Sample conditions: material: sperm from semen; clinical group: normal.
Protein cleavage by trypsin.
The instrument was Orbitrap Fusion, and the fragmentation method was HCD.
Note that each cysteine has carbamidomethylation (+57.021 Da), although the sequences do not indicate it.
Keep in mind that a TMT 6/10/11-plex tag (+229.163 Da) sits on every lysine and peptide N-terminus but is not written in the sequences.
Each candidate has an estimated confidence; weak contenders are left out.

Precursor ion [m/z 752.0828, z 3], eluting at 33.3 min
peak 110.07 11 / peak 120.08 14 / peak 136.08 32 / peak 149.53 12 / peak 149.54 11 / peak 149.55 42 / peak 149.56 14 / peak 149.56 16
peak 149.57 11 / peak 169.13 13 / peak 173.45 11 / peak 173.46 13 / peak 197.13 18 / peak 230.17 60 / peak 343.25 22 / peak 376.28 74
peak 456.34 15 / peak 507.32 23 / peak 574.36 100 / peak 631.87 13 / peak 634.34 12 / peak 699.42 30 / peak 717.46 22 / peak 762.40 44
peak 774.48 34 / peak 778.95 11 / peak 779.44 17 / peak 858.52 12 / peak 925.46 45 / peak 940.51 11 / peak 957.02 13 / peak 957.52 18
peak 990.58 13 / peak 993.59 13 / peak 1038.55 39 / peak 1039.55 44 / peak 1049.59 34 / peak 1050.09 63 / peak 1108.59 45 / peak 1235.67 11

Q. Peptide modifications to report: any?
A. Yes, namely oxidation on M10.

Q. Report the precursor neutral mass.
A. 2253.227 Da, from (m/z − 1.00728) × 3.

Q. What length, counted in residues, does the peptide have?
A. Peptide length = 15 residues.

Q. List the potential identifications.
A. EFQQYLPVVM[+15.9949]GPLMK (99%)

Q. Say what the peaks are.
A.
y1	376.28
y2	507.32
y4	717.46
y5	774.48
b3	634.34
b4	762.40
b5	925.46
b6	1038.55
imm. F	120.08
imm. Y	136.08
intact tag	230.17
b6 iso1	1039.55

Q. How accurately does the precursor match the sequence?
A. That is an error of -1.8 ppm, since the calculated m/z is 752.0842.

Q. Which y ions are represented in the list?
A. y1, y2, y4 and y5.

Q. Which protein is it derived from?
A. Importin-5 (IPO5, O00410), residues 618 to 632.

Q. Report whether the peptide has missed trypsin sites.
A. No missed sites.